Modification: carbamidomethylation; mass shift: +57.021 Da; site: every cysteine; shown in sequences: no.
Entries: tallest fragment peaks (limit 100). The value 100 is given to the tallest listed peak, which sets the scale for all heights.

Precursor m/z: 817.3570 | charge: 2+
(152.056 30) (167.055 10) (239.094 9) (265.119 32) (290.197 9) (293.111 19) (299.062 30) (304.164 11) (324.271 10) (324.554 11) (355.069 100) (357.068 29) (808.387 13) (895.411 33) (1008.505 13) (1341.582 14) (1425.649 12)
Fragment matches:
265.119	a2+
293.111	b2+
304.164	y2+
808.387	y6+
895.411	y7+
1008.505	y8+
1341.582	y11+
Sequence: YESDMLSIFEDER
Certainty: 90%
Calculated monoisotopic mass: 1632.6978 Da | Matched intensity: 35% | Bonds covered: 5 of 12 | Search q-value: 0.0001 | Protein match: Tyrosine-protein phosphatase non-receptor type ptp-2 (ptp-2, G5EC24) | Residues: 64-76 | Organism: Caenorhabditis elegans | Residues the ladder does not order: Y1-E2, S3-M5, I8-D11, E12-R13

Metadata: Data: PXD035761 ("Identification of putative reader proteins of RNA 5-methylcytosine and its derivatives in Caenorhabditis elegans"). The biological material was derived from Caenorhabditis elegans. The sample: material: whole worm lysate, RNA bait pulldown; time: gravid adult; medium: NGM plates with E. coli HB101. Digestion enzyme: trypsin. The measurements were made on Q Exactive. Multiply charged fragments may be listed at their singly charged m/z, since the data were charge-deconvoluted.